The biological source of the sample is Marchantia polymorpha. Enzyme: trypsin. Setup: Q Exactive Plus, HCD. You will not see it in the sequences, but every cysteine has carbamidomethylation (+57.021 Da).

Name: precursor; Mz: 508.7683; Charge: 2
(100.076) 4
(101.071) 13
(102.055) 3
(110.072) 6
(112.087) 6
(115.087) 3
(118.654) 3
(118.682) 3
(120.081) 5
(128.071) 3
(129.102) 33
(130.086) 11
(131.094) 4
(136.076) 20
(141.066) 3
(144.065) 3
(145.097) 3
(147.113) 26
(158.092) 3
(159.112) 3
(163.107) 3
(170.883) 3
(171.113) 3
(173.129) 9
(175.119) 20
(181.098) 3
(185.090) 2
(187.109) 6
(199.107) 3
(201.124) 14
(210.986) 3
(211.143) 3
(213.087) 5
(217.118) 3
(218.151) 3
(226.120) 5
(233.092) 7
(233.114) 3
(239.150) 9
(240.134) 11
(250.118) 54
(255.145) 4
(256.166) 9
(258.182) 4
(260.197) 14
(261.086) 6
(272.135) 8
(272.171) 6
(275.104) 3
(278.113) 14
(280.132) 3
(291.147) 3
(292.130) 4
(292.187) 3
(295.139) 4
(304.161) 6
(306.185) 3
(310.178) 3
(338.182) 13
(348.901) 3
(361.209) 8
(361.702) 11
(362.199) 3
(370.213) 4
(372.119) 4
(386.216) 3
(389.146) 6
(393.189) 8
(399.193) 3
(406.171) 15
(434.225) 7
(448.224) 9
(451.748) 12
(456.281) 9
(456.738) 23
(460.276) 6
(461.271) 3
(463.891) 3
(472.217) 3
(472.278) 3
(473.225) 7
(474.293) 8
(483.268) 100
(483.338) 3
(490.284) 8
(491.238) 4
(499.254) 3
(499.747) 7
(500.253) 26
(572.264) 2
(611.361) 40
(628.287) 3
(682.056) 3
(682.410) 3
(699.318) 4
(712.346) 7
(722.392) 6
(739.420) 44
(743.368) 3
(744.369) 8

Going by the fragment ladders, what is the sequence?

For the precursor at m/z 508.7683 in charge state 2+, the neutral mass is 1015.522 Da.

y series, C-terminal residue first, counted from water plus a proton (19.018):
y1 175.119: +156.101 = R
y2 272.171: +97.052 = P
y3 386.216: +114.045 = N
y4 483.268: +97.052 = P
y5 611.361: +128.093 = K
y6 739.420: +128.059 = Q
Gap between the last y ion and the whole peptide (MH+): 277.11 = a gap that may be N + Y (this step gives no order)

Starting from a proton (1.007), the b series reads from the N-terminus:
b2 278.113: +277.106 = a gap that may be N + Y (this step gives no order)
b3 406.171: +128.058 = Q

Together the steps give [gap 277.106]QKPNPR, with each open stretch written as its mass.

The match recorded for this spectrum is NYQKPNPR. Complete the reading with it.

277.106 Da is NY, whose residues add up to 277.106.
Calculated mass 1015.520 Da; observed 1015.522 Da.

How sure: very high
Fragment ions: 175.119 y1, 272.171 y2, 386.216 y3, 483.268 y4, 611.361 y5, 306.185 y5 2+, 739.420 y6, 370.213 y6 2+, 451.748 y7 2+, 278.113 b2, 406.171 b3, 158.092 y1-NH3, 255.145 y2-NH3, 722.392 y6-NH3, 361.702 y6-NH3 2+, 261.086 b2-NH3, 389.146 b3-NH3, 250.118 a2, 500.253 precursor-NH3 2+, 292.130 internal-YQ, 101.071 imm Q, 112.087 imm R-NH3, 136.076 imm Y